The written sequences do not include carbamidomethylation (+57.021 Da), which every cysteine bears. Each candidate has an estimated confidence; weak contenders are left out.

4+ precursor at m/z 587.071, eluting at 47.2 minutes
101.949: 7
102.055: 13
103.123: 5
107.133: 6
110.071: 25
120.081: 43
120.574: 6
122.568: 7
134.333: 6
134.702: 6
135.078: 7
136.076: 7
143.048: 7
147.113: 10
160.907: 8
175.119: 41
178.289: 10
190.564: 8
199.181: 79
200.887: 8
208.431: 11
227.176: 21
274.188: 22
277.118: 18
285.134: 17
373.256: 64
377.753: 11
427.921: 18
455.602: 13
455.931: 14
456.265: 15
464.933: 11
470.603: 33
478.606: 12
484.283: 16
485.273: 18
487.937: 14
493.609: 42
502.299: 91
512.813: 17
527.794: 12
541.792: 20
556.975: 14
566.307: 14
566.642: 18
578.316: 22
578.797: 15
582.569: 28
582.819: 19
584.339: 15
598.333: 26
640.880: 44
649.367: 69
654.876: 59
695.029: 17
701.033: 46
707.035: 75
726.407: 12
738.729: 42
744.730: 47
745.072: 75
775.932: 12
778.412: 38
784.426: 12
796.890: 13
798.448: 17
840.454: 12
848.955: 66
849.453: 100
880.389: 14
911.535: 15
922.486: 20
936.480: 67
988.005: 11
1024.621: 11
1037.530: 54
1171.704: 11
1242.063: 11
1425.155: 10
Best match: LLLRKEGVDFHTSAEFEVVR 99%
PTMs: none | Formula: C106H169N29O31 | Calculated mass: 2344.2539 Da | Explained intensity: 63% | Bond coverage: 13 of 19 | Protein match: Beta-centractin (ACTR1B, P42025) | Protein's organism: Homo sapiens | Neutral mass: 2344.255 Da
Peaks accounted for: y1+ 175.119, y2+ 274.188, y3+ 373.256, y4+ 502.299, y5+ 649.367, y6+ 778.412, y7+ 849.453, y8+ 936.480, y9+ 1037.530, y14++ 796.890, y18+++ 707.035, y19+++ 744.730, b2+ 227.176, b9+ 1024.621, b9++ 512.813, b11++ 654.876, b12+++ 470.603, b14++ 784.426, b15++ 848.955, b15+++ 566.307, b16++ 922.486, y4-H2O+ 484.283, y4-NH3+ 485.273, y10-H2O++ 578.797, a2+ 199.181, parent-H2O++++ 582.569, parent-NH3++++ 582.819, internal EF 277.118, internal FH 285.134, immonium E 102.055, immonium H 110.071, immonium F 120.081, b15+++ M+1 566.642

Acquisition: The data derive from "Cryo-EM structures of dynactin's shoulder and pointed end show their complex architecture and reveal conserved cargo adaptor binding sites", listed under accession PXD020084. Species: Homo sapiens. Sample conditions: run type: fraction series; material: purified dynactin complex from brain; treatment: BS3 crosslinking; dose: 1.5 mM BS3; time: 2 hours crosslinking at 4 °C; extract: strong cation exchange crosslink enrichment; fraction: SCX fractions 22-23. The digesting enzyme was trypsin. Data were collected on Orbitrap Fusion Lumos.